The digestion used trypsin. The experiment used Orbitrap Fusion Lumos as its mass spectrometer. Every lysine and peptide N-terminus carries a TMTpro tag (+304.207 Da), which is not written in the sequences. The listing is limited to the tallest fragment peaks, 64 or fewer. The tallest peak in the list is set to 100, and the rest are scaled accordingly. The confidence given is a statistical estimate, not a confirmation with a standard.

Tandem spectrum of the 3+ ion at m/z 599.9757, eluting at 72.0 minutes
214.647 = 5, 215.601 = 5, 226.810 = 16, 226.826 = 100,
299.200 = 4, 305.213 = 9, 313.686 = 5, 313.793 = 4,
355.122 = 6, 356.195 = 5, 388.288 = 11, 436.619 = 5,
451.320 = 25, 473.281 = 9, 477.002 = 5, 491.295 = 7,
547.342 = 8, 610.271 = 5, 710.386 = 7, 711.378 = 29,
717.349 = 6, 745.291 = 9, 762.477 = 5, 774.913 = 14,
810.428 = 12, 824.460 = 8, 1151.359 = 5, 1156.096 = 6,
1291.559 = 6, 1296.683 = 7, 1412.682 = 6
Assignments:
| m/z | ion |
|---|---|
| 473.28 | y5 |
| 717.35 | y7 +DE |
| 491.30 | b1 +W |
| 711.38 | b3 +YG |
| 824.46 | b4 +L |
| 305.21 | whole tag |
Plausible peptides:
1. WYGLEQDEGALGR [0.90]
Modified residues: only the fixed ones | Molecular formula: C74[13C]7H121N19[15N]2O25 | Matched intensity: 19% | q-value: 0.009 | Order not fixed by the main ion series: Y2-G3, E5-Q6, D7-E8, G9-R13